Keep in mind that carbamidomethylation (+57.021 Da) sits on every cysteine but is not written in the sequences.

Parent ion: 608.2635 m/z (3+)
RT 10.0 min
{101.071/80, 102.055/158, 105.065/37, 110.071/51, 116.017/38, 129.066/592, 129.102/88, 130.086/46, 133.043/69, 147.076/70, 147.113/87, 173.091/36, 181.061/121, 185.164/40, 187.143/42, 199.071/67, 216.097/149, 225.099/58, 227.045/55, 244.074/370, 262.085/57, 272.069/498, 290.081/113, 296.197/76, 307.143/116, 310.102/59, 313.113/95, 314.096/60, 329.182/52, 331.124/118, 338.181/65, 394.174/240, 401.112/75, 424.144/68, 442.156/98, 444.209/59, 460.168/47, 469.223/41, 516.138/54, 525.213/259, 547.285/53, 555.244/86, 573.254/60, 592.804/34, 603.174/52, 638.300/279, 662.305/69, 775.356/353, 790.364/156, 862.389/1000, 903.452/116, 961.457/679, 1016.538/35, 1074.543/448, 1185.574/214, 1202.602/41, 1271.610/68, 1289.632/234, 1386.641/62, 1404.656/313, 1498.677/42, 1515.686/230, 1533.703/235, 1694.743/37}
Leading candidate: ECEDSQLVSHLMSCK
Reliability: confident
Lower-ranked matches: none close
Mods: only the fixed ones; Calculated mass: 1821.7696 Da; Precursor error: -0.5 ppm; Intensity explained: 74%; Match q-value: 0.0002; Observed mass: 1821.769 Da
Peak labels:
{101.071/80 [imm. Q], 102.055/158 [a1], 105.065/37 [?], 110.071/51 [imm. H], 116.017/38 [?], 129.066/592 [?], 129.102/88 [y1-H2O], 130.086/46 [y1-NH3], 133.043/69 [imm. C(cam)], 147.076/70 [?], 147.113/87 [y1], 173.091/36 [?], 181.061/121 [?], 185.164/40 [?], 187.143/42 [?], 199.071/67 [?], 216.097/149 [internal SQ], 225.099/58 [internal SH], 227.045/55 [?], 244.074/370 [?], 262.085/57 [a2], 272.069/498 [b2-H2O], 290.081/113 [b2], 296.197/76 [?], 307.143/116 [y2], 310.102/59 [?], 313.113/95 [internal DSQ-H2O], 314.096/60 [?], 329.182/52 [internal SQL], 331.124/118 [internal DSQ], 338.181/65 [internal SHL], 394.174/240 [y3], 401.112/75 [b3-H2O], 424.144/68 [?], 442.156/98 [?], 444.209/59 [internal DSQL], 460.168/47 [internal EDSQ], 469.223/41 [internal SHLM], 516.138/54 [b4-H2O], 525.213/259 [y4], 547.285/53 [?], 555.244/86 [?], 573.254/60 [?], 592.804/34 [y10-H2O 2+], 603.174/52 [b5-H2O], 638.300/279 [y5], 662.305/69 [?], 775.356/353 [y6], 790.364/156 [?], 862.389/1000 [y7], 903.452/116 [?], 961.457/679 [y8], 1016.538/35 [?], 1074.543/448 [y9], 1185.574/214 [y10-NH3], 1202.602/41 [y10], 1271.610/68 [y11-H2O], 1289.632/234 [y11], 1386.641/62 [y12-H2O], 1404.656/313 [y12], 1498.677/42 [?], 1515.686/230 [y13-H2O], 1533.703/235 [y13], 1694.743/37 [?]}

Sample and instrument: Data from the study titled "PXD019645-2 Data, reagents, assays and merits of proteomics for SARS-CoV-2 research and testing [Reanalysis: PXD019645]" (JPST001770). Digestion of the proteins employed trypsin. For these measurements the instrument was Orbitrap Fusion Lumos.